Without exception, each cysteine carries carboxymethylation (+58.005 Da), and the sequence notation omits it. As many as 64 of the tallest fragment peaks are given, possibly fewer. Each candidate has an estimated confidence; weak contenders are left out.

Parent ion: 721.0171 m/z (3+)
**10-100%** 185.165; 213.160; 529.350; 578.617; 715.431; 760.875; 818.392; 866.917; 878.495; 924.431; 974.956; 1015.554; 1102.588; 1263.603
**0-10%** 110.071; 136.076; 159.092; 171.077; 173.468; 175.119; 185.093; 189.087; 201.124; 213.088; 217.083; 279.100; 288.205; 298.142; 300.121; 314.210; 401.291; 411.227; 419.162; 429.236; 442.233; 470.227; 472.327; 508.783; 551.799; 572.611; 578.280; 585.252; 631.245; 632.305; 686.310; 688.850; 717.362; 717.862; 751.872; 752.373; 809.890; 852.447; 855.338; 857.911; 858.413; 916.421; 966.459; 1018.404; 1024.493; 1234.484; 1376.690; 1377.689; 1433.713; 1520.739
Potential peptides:
* LVTDPDSGLCSHYWGAIIR - 0.99
PTMs: only the fixed ones; Elemental formula: C96H145N25O30S; Share of listed intensity explained: 88%; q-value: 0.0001; Protein match: Afadin (AFDN, P55196); Protein positions: 802-820; Taxon: Homo sapiens; Measured neutral mass: 2160.029 Da
Fragment matches:
866.917	y15²⁺
185.165	a2
213.160	b2
760.875	y13²⁺
878.495	y7
715.431	y6
974.956	y17²⁺
529.350	y5
1263.603	y10
1102.588	y9
818.392	y14²⁺
1015.554	y8
924.431	y16²⁺
175.119	y1
858.413	y15-H2O²⁺ isotope
717.862	y12²⁺ isotope
213.088	DP internal
857.911	y15-H2O²⁺
217.083	TD internal
717.362	y12²⁺
300.121	PDS internal
401.291	y3
470.227	PDSGL internal
314.210	b3
632.305	y10²⁺
136.076	Imm-Y
288.205	y2
189.087	TD-CO internal
1433.713	y12
201.124	VT internal
752.373	y13-H2O²⁺ isotope
411.227	b4-H2O
185.093	DP-CO internal
429.236	b4
1024.493	y18²⁺
688.850	y11²⁺
551.799	y9²⁺
1520.739	y13
472.327	y4
1377.689	y11 isotope
1376.690	y11
419.162	SGLC internal
110.071	Imm-H
751.872	y13-H2O²⁺
159.092	Imm-W
631.245	PDSGLC internal

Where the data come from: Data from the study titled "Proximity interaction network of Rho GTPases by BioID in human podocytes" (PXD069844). Sample species: Homo sapiens. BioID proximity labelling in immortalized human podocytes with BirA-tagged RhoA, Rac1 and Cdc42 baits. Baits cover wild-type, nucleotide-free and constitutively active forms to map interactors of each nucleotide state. Sample conditions: material: immortalized podocytes, streptavidin pulldown; treatment: BioID bait Rac1; genotype: wild type. Protein cleavage by trypsin. Spectra from Orbitrap Fusion.